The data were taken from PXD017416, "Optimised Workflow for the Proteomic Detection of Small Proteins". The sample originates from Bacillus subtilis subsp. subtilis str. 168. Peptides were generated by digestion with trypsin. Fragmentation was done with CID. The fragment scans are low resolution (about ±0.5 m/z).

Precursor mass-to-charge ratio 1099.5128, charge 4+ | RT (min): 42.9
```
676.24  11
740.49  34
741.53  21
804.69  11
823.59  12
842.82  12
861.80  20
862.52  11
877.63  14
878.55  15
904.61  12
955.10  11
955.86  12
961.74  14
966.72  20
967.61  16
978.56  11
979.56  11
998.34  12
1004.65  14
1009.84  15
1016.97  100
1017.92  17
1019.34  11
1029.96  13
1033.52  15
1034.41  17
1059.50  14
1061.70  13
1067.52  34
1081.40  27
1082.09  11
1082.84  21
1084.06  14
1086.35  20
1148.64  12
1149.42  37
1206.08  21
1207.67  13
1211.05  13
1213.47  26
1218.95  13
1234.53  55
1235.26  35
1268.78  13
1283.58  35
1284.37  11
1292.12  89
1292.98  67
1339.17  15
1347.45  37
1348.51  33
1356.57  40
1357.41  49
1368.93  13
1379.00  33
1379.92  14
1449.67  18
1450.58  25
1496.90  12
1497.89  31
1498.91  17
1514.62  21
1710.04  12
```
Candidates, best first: {"FLSTSTKTSNETAEWEDGN[Deamidated]TYPVIKVEVSSDTHPFYTGR": "85%", "none of these": "15%"}
Modifications: deamidation on N19
Elemental formula: C194H288N48O69
Precursor mass error: -6.4 ppm
Intensity explained: 31%
Bond coverage: 9 of 38
Protein: Large ribosomal subunit protein bL31B (rpmE2, O34967)
Position in protein: 23-61
Fragment ions: 740.49 = y6 | 741.53 = y6 iso1 | 804.69 = y21^3 | 842.82 = b15^2 | 877.63 = y7 | 978.56 = y8 | 1067.52 = b10 or y28^3 | 1148.64 = y20^2 or y30^3 | 1206.08 = y21^2 | 1234.53 = y22^2 | 1292.12 = y23^2 | 1356.57 = y24^2 | 1368.93 = b13 | 1449.67 = y25^2 | 1497.89 = b14 | 1498.91 = b14 iso1 | 1514.62 = y26^2